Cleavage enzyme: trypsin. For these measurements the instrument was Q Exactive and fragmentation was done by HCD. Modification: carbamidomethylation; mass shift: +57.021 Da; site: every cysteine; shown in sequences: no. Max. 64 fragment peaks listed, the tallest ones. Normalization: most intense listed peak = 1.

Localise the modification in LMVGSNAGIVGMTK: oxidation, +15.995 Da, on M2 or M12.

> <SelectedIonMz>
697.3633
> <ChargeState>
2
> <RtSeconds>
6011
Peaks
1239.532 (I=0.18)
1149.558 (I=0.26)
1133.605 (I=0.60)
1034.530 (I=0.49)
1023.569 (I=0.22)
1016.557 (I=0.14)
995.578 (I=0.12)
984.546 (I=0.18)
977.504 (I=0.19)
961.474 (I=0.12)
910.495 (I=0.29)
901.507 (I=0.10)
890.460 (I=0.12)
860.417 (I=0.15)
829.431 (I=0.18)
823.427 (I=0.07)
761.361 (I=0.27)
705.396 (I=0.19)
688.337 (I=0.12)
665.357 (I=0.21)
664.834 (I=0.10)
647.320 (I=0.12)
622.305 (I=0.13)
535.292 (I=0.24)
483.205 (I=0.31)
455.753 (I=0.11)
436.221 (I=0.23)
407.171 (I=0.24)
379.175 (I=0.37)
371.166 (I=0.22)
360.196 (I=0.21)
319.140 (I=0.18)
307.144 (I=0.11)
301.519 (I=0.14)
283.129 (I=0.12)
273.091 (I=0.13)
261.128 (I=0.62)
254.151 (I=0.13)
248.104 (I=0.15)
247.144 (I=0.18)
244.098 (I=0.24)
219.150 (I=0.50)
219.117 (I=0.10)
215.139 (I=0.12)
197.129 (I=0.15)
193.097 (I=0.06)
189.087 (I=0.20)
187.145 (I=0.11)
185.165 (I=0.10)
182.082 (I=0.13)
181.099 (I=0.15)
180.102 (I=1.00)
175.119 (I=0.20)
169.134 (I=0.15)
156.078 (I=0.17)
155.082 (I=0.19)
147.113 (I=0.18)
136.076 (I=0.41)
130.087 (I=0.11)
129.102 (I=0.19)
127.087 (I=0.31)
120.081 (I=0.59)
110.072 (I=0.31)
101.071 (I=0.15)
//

Result: site M2, LM(+15.99)VGSNAGIVGMTK. A fit to b2 at 261.128, y11 at 1034.530 and y12 at 1133.605 is obtained with M2 and not with M12.

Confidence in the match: confident
Peak labels: y1-H2O 129.102, y1-NH3 130.087, y1 147.113, b2-CH4SO 197.129, b2 261.128, b3 360.196, y4 436.221, y5 535.292, y7 705.396, y10 977.504, y11 1034.530, y12 1133.605